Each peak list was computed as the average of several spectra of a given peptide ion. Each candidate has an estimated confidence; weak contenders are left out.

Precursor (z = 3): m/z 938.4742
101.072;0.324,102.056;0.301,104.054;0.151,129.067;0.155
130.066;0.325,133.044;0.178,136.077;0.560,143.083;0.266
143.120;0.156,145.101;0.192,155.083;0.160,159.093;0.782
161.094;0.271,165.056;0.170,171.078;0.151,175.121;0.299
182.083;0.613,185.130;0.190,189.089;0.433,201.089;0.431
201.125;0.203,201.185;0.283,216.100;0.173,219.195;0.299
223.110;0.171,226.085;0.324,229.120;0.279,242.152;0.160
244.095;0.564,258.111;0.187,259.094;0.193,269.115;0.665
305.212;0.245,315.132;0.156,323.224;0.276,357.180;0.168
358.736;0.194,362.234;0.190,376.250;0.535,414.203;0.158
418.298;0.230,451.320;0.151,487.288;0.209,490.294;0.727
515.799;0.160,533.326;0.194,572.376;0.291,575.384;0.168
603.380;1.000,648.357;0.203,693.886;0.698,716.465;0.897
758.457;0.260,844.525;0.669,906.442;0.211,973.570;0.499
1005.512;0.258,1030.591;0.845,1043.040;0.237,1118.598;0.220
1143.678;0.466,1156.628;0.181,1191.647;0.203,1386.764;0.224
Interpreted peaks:
- 101.072: immonium Q
- 102.056: immonium E
- 129.067: GA internal
- 133.044: immonium C(cam)
- 136.077: immonium Y
- 143.083: AA internal
- 159.093: immonium W
- 161.094: TS-CO internal
- 171.078: TS-H2O internal
- 182.083: y1
- 185.130: LA internal
- 189.089: TS internal
- 216.100: NE-CO internal
- 226.085: NE-H2O internal
- 242.152: QI internal
- 244.095: NE internal
- 258.111: QE internal
- 269.115: y2
- 305.212: whole tag
- 315.132: QEG internal
- 357.180: INE internal
- 362.234: b1
- 414.203: EGIN internal
- 490.294: b2
- 575.384: a3
- 603.380: b3
- 716.465: b4
- 844.525: b5
- 973.570: b6
- 1030.591: b7
- 1143.678: b8
- 1386.764: b10
Assignment: [+304.2054]-GQILQEGINELGAGC[+57.0215]SWLAAATSY (0.90)
Modified residues: an iTRAQ 8-plex tag on the N-terminus and carbamidomethylation on C15 | Bonds covered: 11 of 23 | Source protein: Pyruvate dehydrogenase E1 component (aceE, P0AFG8) | Residues: 563-586 | Residues whose order the peaks leave open: N9-E10, L11-T22

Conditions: The sample under study is from Escherichia coli. Peptides were fragmented with HCD.